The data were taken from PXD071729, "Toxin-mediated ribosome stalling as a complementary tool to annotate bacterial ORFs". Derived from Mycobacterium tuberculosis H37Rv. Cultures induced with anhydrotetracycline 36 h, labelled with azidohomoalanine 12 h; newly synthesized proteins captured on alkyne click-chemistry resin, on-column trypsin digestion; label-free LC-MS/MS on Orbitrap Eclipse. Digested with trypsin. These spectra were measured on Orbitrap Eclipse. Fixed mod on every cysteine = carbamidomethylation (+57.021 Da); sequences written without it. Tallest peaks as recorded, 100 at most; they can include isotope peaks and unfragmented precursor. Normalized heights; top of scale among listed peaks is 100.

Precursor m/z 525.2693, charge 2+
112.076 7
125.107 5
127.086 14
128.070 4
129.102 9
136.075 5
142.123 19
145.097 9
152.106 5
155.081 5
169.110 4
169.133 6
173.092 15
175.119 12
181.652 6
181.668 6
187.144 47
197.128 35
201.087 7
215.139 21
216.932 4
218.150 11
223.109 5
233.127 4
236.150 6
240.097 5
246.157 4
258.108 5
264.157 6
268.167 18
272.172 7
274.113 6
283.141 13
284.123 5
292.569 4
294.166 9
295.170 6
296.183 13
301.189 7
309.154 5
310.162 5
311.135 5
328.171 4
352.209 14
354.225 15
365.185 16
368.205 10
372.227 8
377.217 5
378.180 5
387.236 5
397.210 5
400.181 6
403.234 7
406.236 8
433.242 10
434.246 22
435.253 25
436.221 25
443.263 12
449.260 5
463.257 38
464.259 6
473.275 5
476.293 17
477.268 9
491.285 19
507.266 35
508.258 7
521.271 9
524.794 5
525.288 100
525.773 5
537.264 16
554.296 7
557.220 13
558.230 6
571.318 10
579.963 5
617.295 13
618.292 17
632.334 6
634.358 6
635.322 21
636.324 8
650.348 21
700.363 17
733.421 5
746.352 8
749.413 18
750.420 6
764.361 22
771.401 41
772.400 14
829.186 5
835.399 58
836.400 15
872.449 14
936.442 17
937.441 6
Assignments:
129.102,y1-H2O
187.144,a2
197.128,b2-H2O
215.139,b2
218.150,y2
268.167,b3-H2O
301.189,y3-CH4SO
365.185,y3
372.227,y4-CH4SO
397.210,b4-H2O
400.181,AEQA internal
436.221,y4
443.263,y5-CH4SO
507.266,y5
571.318,y6-CH4SO
618.292,y6-NH3
635.322,y6
636.324,y6 isotope
700.363,y7-CH4SO
746.352,y7-H2O
764.361,y7
771.401,y8-CH4SO
772.400,y8-CH4SO isotope
835.399,y8
836.400,y8 isotope
872.449,y9-CH4SO
936.442,y9
937.441,y9 isotope
Suggested sequence: LTAEQAAM(ox)AK, 99%
Modified residues: oxidation on M8 | Molecular formula: C43H76N12O16S | Theoretical neutral mass: 1048.5223 Da | Mass error: +1.7 ppm | Cleavages seen: 8 of 9 | Protein's organism: Mycobacterium tuberculosis | Precursor neutral mass: 1048.524 Da | Residues whose order the peaks leave open: A9-K10